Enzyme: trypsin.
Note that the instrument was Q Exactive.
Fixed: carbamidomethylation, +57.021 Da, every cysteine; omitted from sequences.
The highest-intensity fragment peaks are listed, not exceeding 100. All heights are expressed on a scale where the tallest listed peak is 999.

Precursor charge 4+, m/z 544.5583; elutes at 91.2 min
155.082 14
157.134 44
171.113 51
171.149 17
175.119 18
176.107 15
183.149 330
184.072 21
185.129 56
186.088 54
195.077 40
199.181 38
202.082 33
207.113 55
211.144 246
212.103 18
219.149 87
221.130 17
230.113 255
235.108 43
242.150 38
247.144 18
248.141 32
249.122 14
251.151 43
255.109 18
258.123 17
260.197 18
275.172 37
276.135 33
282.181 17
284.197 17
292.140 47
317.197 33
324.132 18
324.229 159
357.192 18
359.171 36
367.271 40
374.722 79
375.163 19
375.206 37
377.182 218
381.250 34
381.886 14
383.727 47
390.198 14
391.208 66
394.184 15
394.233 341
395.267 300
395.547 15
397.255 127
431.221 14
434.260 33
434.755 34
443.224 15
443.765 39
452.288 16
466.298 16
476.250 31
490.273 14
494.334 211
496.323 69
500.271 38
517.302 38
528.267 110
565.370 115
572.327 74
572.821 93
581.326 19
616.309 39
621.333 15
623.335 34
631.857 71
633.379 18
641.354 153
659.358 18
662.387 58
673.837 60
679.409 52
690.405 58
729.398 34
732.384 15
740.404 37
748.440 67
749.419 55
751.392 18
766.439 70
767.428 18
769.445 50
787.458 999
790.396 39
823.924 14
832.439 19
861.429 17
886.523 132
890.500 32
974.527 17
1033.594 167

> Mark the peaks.
y2 +LK at 260.197, y3 +H at 397.255, y4 +V at 496.323, y5 +H at 633.379, y5 2+ at 317.197, y6 +G at 690.405, y7 +P at 787.458, y7 2+ at 394.233, y8 +V at 886.523, y8 2+ at 443.765, y9 +F at 1033.594, y9 2+ at 517.302, y10 2+ +Q at 581.326, y11 2+ +T at 631.857, b2 +PI at 211.144, b3 +I at 324.229, b4 +A at 395.267, b5 +V at 494.334, b6 +A at 565.370, b7 +N at 679.409, b8 +S at 766.439, y10-NH3 2+ at 572.821, y11-NH3 2+ at 623.335, y15-H2O 2+ at 832.439, y18-NH3 2+ at 974.527, b7-NH3 at 662.387, b8-H2O at 748.440, b8-NH3 at 749.419, a2 at 183.149, a4 at 367.271, internal-PG at 155.082, internal-IA-CO at 157.134, internal-AV at 171.113, internal-NS-H2O at 184.072, internal-IA at 185.129, internal-AN at 186.088, internal-NS at 202.082, internal-SF-CO at 207.113, internal-TQ-H2O at 212.103, internal-FV-CO at 219.149, internal-FT-CO at 221.130, internal-TQ at 230.113, internal-SF at 235.108, internal-AVA at 242.150, internal-FV at 247.144, internal-QF-CO at 248.141, internal-FT at 249.122, internal-HL at 251.151, internal-QF at 276.135, internal-IAV at 284.197, internal-PGH at 292.140, internal-FTQ-H2O at 359.171, internal-QFV at 375.206, internal-FTQ at 377.182, internal-VPGH at 391.208, internal-TQFV at 476.250, internal-PGHVH at 528.267, internal-PGHVHL at 641.354

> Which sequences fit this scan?
  PIIAVANSFTQFVPGHVHLK - 99%

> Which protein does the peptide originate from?
Dihydroxy-acid dehydratase (ilvD, A0ABX6EFF4, Methylocystis rosea), residues 35 to 54.

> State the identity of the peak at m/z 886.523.
The annotation at m/z 886.523 is y8, which stands for the last 8 residues (VPGHVHLK), charge 1+.

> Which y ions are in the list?
y2, y3, y4, y5, y6, y7, y8, y9, y10 and y11.